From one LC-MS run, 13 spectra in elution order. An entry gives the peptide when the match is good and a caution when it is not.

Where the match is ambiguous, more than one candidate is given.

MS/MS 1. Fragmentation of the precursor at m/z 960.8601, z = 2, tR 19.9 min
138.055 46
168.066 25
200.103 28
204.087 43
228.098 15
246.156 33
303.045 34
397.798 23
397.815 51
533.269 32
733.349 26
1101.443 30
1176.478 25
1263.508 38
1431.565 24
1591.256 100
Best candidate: SSAQADSGSS(ph)DDEAASEAR [0.55] or SSAQADSGS(ph)SDDEAASEAR [0.30]
Too few site-determining ions to place the modification firmly.
What each peak is for the leading candidate: 1263.508 y13-H3PO4, 246.156 y2, 533.269 y5, 733.349 y7, 1176.478 y12-H3PO4, 228.098 b3-H2O

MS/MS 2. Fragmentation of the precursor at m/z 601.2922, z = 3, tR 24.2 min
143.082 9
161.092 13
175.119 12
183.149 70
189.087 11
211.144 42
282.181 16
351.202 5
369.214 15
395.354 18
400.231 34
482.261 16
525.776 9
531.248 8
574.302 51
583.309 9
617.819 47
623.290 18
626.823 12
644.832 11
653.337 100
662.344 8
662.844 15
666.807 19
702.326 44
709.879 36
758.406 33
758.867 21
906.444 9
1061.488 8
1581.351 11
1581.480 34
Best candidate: STPLASPSPSPGRS(ph)PQR [0.65] or STPLASPSPS(ph)PGRSPQR [0.35]
Too few site-determining ions to place the modification firmly.
What each peak is for the leading candidate: 653.337 y13-H3PO4++, 183.149 internal PL-CO, 574.302 y11-H3PO4++, 617.819 y12-H3PO4++, 702.326 y13++, 211.144 internal PL, 709.879 y14-H3PO4++, 400.231 y3, 758.406 y15-H3PO4++, 758.867 y14++, 666.807 y12++, 623.290 y11++, 282.181 internal PLA, 482.261 y9-H3PO4++, 369.214 internal PLAS, 161.092 a2, 175.119 y1, 189.087 b2, 525.776 y10-H3PO4++, 531.248 y9++, 1061.488 y9

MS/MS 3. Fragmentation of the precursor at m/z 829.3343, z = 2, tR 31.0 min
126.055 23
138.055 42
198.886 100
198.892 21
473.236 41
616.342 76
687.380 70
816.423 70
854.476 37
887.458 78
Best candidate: ESES(ph)EEAEAGAAELR [0.70] or ES(ph)ESEEAEAGAAELR [0.15]
Too few site-determining ions to place the modification firmly.
What each peak is for the leading candidate: 887.458 y9, 616.342 y6, 816.423 y8, 687.380 y7

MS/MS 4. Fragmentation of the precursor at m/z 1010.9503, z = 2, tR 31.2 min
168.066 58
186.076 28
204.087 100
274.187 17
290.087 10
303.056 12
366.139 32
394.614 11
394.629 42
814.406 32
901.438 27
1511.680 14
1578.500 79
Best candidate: TELPS(ph)PESAQSPSPSGDVR [0.30] or TELPSPES(ph)AQSPSPSGDVR [0.20] or T(ph)ELPSPESAQSPSPSGDVR [0.10]
Too few site-determining ions to place the modification firmly.
What each peak is for the leading candidate: 814.406 y8, 901.438 y9, 274.187 y2

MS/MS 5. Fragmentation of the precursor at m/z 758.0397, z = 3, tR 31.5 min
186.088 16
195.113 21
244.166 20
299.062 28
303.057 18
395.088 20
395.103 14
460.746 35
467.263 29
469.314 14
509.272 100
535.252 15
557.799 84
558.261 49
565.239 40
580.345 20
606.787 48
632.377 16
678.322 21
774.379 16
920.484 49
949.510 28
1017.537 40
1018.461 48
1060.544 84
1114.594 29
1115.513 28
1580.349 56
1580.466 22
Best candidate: KLQVYEGGGQPPPQDLPGS(ph)PK [0.90]
What each peak is: 509.272 y10-H3PO4++, 557.799 y11-H3PO4++, 1060.544 b10, 920.484 y9-H3PO4, 558.261 y10++, 1018.461 y9, 606.787 y11++, 565.239 y5, 1017.537 y10-H3PO4, 460.746 y9-H3PO4++, 1114.594 y11-H3PO4, 467.263 y5-H3PO4, 1115.513 y10, 678.322 y6, 195.113 internal PP, 244.166 y2, 580.345 y6-H3PO4, 632.377 b5, 186.088 internal GQ, 535.252 internal PPPQD, 469.314 b4

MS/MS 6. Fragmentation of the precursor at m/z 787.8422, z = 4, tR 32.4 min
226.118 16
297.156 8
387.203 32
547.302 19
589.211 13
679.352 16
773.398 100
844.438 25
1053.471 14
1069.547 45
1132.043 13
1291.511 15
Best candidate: DSGEEAAEPSAPSRT(ph)PQC(cam)EPQAPEMLQR [0.25] or DSGEEAAEPS(ph)APSRTPQC(cam)EPQAPEMLQR [0.15] or DSGEEAAEPSAPS(ph)RTPQC(cam)EPQAPEMLQR [0.15]
Too few site-determining ions to place the modification firmly.
What each peak is for the leading candidate: 773.398 y6, 1069.547 y9, 387.203 y6++, 844.438 y7, 547.302 y4, 226.118 internal PQ, 589.211 b6, 297.156 internal PQA

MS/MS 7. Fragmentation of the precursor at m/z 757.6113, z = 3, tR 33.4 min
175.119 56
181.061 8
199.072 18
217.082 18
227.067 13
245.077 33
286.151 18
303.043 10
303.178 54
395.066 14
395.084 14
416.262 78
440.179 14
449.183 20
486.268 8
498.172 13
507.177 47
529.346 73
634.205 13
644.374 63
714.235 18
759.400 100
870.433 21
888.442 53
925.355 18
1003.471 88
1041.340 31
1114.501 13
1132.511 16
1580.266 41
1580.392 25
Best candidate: KTSS(ph)DDES(ph)EEDEDDLLQR [0.35] or KTS(ph)SDDES(ph)EEDEDDLLQR [0.30] or KT(ph)SSDDES(ph)EEDEDDLLQR [0.20] or KTS(ph)S(ph)DDESEEDEDDLLQR [0.05]
Too few site-determining ions to place the modification firmly.
What each peak is for the leading candidate: 759.400 y6, 1003.471 y8, 416.262 y3, 529.346 y4, 644.374 y5, 175.119 y1, 303.178 y2, 888.442 y7, 245.077 internal DE, 1041.340 b9-H3PO4, 870.433 y7-H2O, 217.082 internal DE-CO, 286.151 y2-NH3, 714.235 b6, 1132.511 y9, 227.067 internal DE-H2O, 1114.501 y9-H2O

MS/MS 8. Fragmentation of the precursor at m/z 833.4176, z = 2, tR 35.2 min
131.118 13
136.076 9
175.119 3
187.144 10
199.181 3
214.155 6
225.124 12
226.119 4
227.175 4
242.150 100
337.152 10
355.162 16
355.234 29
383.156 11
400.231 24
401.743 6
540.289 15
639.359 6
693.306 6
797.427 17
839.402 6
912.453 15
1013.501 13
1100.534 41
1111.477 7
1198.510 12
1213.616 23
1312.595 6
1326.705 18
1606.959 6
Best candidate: IQIISTDSAVAS(ph)PQR [0.99]
What each peak is: 242.150 b2, 1100.534 y11-H3PO4, 355.234 b3, 400.231 y3, 1213.616 y12-H3PO4, 1326.705 y13-H3PO4, 797.427 y8-H3PO4, 540.289 y5-H3PO4, 1013.501 y10-H3PO4, 1198.510 y11, 225.124 b2-NH3, 1111.477 y10, 214.155 a2, 227.175 internal II, 226.119 internal PQ, 175.119 y1, 199.181 internal II-CO

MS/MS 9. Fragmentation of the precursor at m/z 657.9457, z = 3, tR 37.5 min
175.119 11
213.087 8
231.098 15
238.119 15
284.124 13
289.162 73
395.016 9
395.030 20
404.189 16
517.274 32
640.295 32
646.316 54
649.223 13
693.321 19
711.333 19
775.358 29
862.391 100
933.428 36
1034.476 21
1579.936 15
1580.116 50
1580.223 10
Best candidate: TES(ph)PATAAETASEELDNR [0.90]
What each peak is: 862.391 y7, 289.162 y2, 646.316 y5, 933.428 y8, 517.274 y4, 640.295 b7-H3PO4, 775.358 y6, 1034.476 y9, 711.333 b8-H3PO4, 404.189 y3, 231.098 b2, 649.223 b6-H2O, 175.119 y1, 213.087 b2-H2O

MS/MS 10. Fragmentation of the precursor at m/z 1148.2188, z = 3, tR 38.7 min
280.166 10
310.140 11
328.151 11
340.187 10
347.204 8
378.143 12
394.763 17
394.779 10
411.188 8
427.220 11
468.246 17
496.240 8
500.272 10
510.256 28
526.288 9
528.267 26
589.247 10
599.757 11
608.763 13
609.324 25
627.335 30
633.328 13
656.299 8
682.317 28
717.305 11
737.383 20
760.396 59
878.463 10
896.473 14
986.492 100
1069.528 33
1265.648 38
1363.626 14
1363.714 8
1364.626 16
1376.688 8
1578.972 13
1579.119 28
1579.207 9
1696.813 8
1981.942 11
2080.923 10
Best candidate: TPETVVPTAPELQPSTSTDQPVT(ph)PEPTSQATR [0.90]
What each peak is: 986.492 y9, 760.396 y7, 1265.648 y12-H3PO4, 1069.528 y10-H3PO4, 627.335 b6, 682.317 y12++, 510.256 b5-H2O, 528.267 b5, 609.324 b6-H2O, 468.246 internal PELQ, 1364.626 y12 M+1, 896.473 b9, 1363.626 y12, 633.328 y12-H3PO4++, 378.143 internal PVT(ph), 310.140 b3-H2O, 427.220 internal PETV, 328.151 b3, 1981.942 y19-H3PO4, 878.463 b9-H2O, 589.247 internal PSTSTD, 340.187 internal PEL, 500.272 a5, 526.288 internal PETVV, 411.188 b4-H2O, 496.240 internal PTAPE, 1363.714 b13, 347.204 y3, 1696.813 y16-H3PO4

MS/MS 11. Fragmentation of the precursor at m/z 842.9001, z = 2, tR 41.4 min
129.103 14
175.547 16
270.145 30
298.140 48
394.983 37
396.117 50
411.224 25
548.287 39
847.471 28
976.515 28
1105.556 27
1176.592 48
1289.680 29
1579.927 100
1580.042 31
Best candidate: S(ph)EVLAEESIVC(cam)LQK [0.90]
What each peak is: 396.117 b3, 298.140 b3-H3PO4, 1176.592 y10, 548.287 y4, 1289.680 y11, 847.471 y7, 976.515 y8, 1105.556 y9, 411.224 b4-H3PO4, 129.103 y1-H2O

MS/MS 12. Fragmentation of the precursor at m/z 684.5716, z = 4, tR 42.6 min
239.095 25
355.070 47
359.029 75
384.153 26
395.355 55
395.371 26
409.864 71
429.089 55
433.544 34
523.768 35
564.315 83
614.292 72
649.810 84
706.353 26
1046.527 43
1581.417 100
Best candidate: S(ph)M(ox)NKSIHIVVTMAKSLENS(ph)VENK [0.35] or SM(ox)NKS(ph)IHIVVTMAKSLENS(ph)VENK [0.10] or S(ph)M(ox)NKSIHIVVTMAKS(ph)LENSVENK [0.05]
Too few site-determining ions to place the modification firmly.
What each peak is for the leading candidate: 649.810 y11++, 614.292 y10++, 409.864 y10+++, 429.089 b3, 433.544 y11+++

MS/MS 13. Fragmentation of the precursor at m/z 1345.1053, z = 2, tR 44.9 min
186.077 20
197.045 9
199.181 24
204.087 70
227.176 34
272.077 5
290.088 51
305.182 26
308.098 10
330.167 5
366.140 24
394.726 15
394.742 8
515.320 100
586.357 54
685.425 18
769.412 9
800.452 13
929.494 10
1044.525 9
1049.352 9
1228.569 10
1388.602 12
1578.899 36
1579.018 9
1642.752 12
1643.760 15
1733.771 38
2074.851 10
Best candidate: LILTDSGSAPTFC(cam)S(ph)DDEDVAPLSAK [0.85]
What each peak is: 515.320 y5, 586.357 y6, 1733.771 y16-H3PO4, 227.176 b2, 305.182 y3, 199.181 a2, 685.425 y7, 800.452 y8, 1388.602 y13-H3PO4, 1228.569 y12-H3PO4, 929.494 y9, 1044.525 y10, 769.412 b8-H2O, 330.167 internal LTD

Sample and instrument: Sample source (organism): Homo sapiens. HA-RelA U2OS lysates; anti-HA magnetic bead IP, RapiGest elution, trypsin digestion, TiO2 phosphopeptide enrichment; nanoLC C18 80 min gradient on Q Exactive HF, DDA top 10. Sample details: strain: U2OS; material: cells; genotype: stable HA-RelA expression; treatment: vehicle (DMSO); dose: 0.1% DMSO; time: 120 min; medium: DMEM with 10% FBS; extract: anti-HA RelA immunoprecipitation, TiO2 phosphopeptide enrichment. The proteins had been digested by trypsin. The peptide ions were fragmented by HCD; the mass spectrometer was Q Exactive HF.